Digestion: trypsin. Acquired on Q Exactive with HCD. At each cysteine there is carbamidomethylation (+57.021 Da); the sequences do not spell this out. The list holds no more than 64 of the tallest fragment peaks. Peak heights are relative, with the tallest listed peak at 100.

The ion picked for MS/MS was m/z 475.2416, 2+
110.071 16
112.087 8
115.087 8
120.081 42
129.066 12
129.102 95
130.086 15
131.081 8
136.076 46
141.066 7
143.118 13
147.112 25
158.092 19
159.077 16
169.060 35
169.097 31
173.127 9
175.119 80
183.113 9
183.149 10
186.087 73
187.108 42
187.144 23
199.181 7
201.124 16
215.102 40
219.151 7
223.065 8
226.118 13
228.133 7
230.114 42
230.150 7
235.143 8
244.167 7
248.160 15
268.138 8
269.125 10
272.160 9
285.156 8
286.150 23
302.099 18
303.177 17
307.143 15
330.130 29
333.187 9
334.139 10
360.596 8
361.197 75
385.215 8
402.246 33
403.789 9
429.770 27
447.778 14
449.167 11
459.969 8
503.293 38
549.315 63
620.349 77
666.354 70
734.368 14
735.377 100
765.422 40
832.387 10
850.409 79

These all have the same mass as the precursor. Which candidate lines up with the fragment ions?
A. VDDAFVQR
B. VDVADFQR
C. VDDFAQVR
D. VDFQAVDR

A fits best. The matched b and y ions number 9 for A, 6 for B, 7 for C and 4 for D.

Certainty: 0.99
Annotation:
112.09: imm(R-NH3)
120.08: imm(F)
158.09: y1-NH3
175.12: y1
187.11: a2
215.10: b2
286.15: y2-NH3
302.10: internal-DDA
303.18: y2
330.13: b3
334.14: internal-DAF
385.22: y3-NH3
402.25: y3
449.17: internal-DDAF
549.32: y4
620.35: y5
735.38: y6
832.39: y7-H2O
850.41: y7